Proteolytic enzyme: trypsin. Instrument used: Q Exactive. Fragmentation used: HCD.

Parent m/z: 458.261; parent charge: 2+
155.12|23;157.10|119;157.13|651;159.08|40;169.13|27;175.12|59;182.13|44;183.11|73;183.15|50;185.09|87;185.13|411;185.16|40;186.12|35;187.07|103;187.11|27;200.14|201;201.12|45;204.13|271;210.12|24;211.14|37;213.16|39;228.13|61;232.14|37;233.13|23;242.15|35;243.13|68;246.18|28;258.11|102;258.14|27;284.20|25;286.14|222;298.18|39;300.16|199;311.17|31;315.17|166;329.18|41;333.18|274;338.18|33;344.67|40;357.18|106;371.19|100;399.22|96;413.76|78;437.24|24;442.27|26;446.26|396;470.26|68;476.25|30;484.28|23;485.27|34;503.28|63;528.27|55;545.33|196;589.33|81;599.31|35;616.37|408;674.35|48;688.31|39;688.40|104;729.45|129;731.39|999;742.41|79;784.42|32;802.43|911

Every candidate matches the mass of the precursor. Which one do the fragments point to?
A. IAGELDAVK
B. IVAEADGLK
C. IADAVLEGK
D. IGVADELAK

Option C. Number of matched b and y ions: 9 for A, 6 for B, 11 for C and 1 for D.

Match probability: 99%
Labelled peaks:
157.13: a2
159.08: internal AD-CO
185.13: b2
185.16: internal VL-CO
186.12: y2-H2O
187.07: internal AD
187.11: y2-NH3
204.13: y2
213.16: internal VL
243.13: internal LE
258.11: internal ADA
284.20: internal AVL
286.14: internal DAV
300.16: b3
315.17: y3-H2O
333.18: y3
357.18: internal ADAV
371.19: b4
399.22: internal DAVL
442.27: a5
446.26: y4
470.26: b5
545.33: y5
616.37: y6
731.39: y7
784.42: y8-H2O
802.43: y8